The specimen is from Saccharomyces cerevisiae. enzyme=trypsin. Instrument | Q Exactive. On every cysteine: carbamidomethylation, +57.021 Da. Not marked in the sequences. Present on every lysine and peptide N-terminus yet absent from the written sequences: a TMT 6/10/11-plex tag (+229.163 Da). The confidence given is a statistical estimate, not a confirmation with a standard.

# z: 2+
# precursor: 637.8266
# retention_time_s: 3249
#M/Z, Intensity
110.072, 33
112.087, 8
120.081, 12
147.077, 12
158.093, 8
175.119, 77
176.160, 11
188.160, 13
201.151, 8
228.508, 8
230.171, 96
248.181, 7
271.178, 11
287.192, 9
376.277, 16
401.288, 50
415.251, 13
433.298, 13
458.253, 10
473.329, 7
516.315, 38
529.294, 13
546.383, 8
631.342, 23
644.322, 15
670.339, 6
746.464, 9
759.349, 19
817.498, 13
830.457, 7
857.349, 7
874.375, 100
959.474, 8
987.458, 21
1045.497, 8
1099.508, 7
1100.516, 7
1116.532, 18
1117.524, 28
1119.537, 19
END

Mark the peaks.
y(1) +R at 175.12 | y(3) +LI at 401.29 | y(4) +D at 516.32 | y(5) +D at 631.34 | b(1) +G at 287.19 | b(2) +Q at 415.25 | b(3) +N at 529.29 | b(4) +D at 644.32 | b(5) +D at 759.35 | b(6) +D at 874.38 | b(7) +L at 987.46 | y(1)-NH3 at 158.09 | y(2)-NH3 at 271.18 | b(6)-NH3 at 857.35 | imm(R-NH3) at 112.09 | whole tag at 230.17

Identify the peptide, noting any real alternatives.
GQNDDDLIR
Estimated confidence: confident, 99%

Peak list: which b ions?
b1, b2, b3, b4, b5, b6 and b7.

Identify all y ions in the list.
y1, y3, y4 and y5.